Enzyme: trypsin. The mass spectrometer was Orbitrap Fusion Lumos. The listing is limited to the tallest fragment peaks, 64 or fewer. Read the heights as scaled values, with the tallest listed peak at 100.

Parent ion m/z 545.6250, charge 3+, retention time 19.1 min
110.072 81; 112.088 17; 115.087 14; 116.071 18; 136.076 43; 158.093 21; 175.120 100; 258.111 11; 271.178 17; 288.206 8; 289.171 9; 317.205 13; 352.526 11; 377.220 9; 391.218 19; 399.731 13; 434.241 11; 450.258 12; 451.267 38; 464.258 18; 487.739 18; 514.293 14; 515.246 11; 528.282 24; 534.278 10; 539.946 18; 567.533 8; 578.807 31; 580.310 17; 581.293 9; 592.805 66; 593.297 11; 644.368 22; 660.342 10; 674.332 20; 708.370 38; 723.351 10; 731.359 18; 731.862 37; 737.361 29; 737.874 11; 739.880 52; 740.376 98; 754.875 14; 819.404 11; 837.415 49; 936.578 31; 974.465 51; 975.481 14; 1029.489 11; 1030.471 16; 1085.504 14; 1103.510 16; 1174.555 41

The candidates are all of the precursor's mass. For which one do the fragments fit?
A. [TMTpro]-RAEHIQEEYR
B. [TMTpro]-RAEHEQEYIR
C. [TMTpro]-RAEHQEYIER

Option B. Matches (b and y ions) = 7 for A, 15 for B and 9 for C.

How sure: 99%
Peak identities: 175.120 -> y1 | 110.072 -> imm H | 592.805 -> b7^2+ | 974.465 -> y7 | 837.415 -> y6 | 136.076 -> imm Y | 1174.555 -> y9 | 451.267 -> y3 | 708.370 -> y5 | 528.282 -> b6^2+ | 644.368 -> b3-NH3 | 158.093 -> y1-NH3 | 674.332 -> b8^2+ | 391.218 -> b4-NH3^2+ | 539.946 -> parent-NH3^3+ | 487.739 -> y7^2+ | 464.258 -> b5^2+ | 112.088 -> imm R-NH3 | 271.178 -> y2-NH3 | 580.310 -> y4 | 1103.510 -> y8 | 1085.504 -> y8-H2O | 399.731 -> b4^2+ | 819.404 -> y6-H2O | 434.241 -> y3-NH3 | 258.111 -> int. EQ | 288.206 -> y2